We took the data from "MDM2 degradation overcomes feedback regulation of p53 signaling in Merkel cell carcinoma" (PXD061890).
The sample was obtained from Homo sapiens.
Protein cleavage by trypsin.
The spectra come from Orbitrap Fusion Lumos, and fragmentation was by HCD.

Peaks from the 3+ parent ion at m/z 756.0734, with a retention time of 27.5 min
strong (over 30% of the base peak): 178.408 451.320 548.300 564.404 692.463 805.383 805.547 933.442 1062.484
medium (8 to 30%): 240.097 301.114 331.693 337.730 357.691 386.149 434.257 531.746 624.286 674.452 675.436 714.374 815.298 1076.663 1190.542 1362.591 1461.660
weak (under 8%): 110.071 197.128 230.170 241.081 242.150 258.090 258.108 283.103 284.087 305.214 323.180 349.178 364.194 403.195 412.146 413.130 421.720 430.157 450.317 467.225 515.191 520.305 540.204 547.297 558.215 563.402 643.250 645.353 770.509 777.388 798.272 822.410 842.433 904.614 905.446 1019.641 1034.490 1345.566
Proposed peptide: (tmtpro)-ENPC(cam)QEQGDVIQIK(tmtpro) (99%)
Mass error: +2.8 ppm
Explained intensity: 74%
Cleavages seen: 13 of 13
Organism: Homo sapiens
Measured neutral mass: 2265.198 Da
Ion assignments: {"240.097": "int(QE-18)", "242.150": "int(IQ)", "258.090": "int(PC(cam))", "258.108": "int(QE)", "301.114": "int(QGD)", "305.214": "tag ion", "386.149": "int(PC(cam)Q)", "430.157": "int(EQGD)", "434.257": "b1", "451.320": "y1", "515.191": "int(PC(cam)QE)", "520.305": "a2", "548.300": "b2", "564.404": "y2", "643.250": "int(PC(cam)QEQ)", "645.353": "b3", "674.452": "y3-18", "675.436": "y3-17", "692.463": "y3", "777.388": "a4", "805.383": "b4", "805.547": "y4", "904.614": "y5", "905.446": "a5", "933.442": "b5", "1019.641": "y6", "1034.490": "a6", "1062.484": "b6", "1076.663": "y7", "1190.542": "b7", "1345.566": "b9-17", "1362.591": "b9", "1461.660": "b10"}